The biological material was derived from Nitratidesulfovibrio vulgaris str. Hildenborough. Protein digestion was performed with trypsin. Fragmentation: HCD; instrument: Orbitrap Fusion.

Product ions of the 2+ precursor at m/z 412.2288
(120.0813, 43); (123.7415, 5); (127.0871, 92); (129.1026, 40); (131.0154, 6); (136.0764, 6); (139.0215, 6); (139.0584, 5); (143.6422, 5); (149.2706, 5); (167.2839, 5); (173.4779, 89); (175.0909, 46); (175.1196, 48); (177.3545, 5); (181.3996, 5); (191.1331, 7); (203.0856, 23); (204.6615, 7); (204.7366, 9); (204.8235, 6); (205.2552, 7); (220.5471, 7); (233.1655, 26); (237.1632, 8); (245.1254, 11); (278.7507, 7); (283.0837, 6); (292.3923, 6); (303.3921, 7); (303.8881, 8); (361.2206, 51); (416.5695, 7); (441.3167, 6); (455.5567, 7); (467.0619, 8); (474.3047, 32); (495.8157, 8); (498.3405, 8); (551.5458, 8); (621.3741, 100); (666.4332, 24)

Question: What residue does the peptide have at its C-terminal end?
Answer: R = arginine.

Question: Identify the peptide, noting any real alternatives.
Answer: AMFIVSR (probable, 95%)

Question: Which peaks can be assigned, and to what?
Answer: {"621.3741": "y5", "361.2206": "y3", "175.1196": "y1", "175.0909": "a2", "120.0813": "imm. F", "474.3047": "y4", "203.0856": "b2", "245.1254": "y2-17"}